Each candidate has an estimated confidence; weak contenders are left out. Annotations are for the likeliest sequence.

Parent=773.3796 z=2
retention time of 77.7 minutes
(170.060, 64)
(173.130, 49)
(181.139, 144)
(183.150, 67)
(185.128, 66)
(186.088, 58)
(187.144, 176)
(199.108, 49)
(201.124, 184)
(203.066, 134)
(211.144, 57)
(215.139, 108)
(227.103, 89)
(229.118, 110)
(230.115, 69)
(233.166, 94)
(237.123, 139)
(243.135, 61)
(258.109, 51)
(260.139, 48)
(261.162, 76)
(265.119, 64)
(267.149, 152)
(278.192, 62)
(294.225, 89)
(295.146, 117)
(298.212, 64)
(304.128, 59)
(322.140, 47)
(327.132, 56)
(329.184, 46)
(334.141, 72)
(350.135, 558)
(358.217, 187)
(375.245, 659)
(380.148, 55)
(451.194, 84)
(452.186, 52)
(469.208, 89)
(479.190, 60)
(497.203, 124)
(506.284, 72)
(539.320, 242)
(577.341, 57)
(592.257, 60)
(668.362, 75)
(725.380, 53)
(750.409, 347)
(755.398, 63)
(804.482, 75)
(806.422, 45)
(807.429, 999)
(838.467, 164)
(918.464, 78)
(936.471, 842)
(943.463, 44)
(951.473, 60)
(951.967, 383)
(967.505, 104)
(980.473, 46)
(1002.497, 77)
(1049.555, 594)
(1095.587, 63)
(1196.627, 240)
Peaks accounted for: 181.139: y(1) +R(+6.02), 278.192: y(2) +P, 375.245: y(3) +P, 506.284: y(4) +M, 750.409: y(6) +PF, 807.429: y(7) +G, 936.471: y(8) +E, 1049.555: y(9) +L, 1196.627: y(10) +F, 203.066: b(2) +SD, 350.135: b(3) +F, 497.203: b(4) +F, 358.217: y(3)-NH3, 918.464: y(8)-H2O, 479.190: b(4)-H2O, 322.140: a(3), 469.208: a(4), 215.139: internal LE-CO, 233.166: internal FL-CO, 243.135: internal LE, 261.162: internal FL, 267.149: internal FF-CO, 295.146: internal FF
Peptide: SDFFLEGPFMPPR(+6.02), firm
Modified residues: a heavy SILAC label on R13; Chemical formula: C67[13C]6H102N16O19S; Calculated mass: 1544.7429 Da; Error: +1.1 ppm; Intensity explained: 62%; Backbone bonds with an ion: 10 of 12; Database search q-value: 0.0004; Protein's organism: Homo sapiens; Measured neutral mass: 1544.745 Da

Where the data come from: Derived from Homo sapiens. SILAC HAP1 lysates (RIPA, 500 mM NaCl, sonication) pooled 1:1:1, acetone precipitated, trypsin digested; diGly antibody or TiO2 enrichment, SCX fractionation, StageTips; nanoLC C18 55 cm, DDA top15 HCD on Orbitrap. Experimental condition: strain: HAP1; material: cells; dose: 5 µM; time: 4 hours; extract: diGly (ubiquitin remnant) peptide enrichment. Proteins were proteolysed with trypsin. Instrument and fragmentation method: Q Exactive Plus, HCD.